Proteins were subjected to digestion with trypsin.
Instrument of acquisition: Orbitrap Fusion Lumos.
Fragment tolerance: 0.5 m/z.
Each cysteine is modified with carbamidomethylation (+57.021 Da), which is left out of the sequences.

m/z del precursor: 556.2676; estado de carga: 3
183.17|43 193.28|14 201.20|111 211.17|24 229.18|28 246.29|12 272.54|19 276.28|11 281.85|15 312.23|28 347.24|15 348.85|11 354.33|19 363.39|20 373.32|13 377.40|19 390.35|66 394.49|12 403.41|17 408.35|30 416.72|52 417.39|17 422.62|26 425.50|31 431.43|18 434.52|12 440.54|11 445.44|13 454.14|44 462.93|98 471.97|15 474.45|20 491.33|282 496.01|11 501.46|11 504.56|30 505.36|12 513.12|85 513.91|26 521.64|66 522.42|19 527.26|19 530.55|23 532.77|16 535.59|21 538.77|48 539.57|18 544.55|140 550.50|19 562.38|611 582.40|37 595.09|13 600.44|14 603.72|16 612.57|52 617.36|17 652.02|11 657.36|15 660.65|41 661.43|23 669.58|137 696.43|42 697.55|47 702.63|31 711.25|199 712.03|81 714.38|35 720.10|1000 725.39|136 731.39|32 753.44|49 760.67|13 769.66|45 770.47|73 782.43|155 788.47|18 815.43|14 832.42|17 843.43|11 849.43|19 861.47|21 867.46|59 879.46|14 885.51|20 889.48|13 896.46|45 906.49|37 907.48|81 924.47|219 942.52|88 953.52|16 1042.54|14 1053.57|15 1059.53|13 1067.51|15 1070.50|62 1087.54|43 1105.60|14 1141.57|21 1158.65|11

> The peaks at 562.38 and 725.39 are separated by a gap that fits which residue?
The gap is 163.01, which matches tyrosine (Y), residue mass 163.06.

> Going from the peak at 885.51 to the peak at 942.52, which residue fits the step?
The step is 57.01; glycine (G) has residue mass 57.02 and matches it.

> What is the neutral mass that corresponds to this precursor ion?
A neutral mass of 1665.781 Da follows from (m/z − 1.00728) × 3.

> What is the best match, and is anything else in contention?
EVTNRNGNGYATNTR (confidence 99%)

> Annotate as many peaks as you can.
y3 = 390.35; y4 = 491.33; y5 = 562.38; y6 = 725.39; y6^2 = 363.39; y7 = 782.43; y8 = 896.46; y11^2 = 612.57; y12^2 = 669.58; y13^2 = 720.10; y14^2 = 769.66; b2 = 229.18; b6 = 714.38; b8 = 885.51; b9 = 942.52; b2-H2O = 211.17; b3-H2O = 312.23; b5-H2O = 582.40; b7-H2O = 753.44; b8-H2O = 867.46; b9-H2O = 924.47; b9-H2O^2 = 462.93; b10-H2O = 1087.54; b10-H2O^2 = 544.55; a2 = 201.20; y13-H2O^2 or y13-NH3^2 = 711.25

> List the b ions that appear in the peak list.
b2, b6, b8 and b9.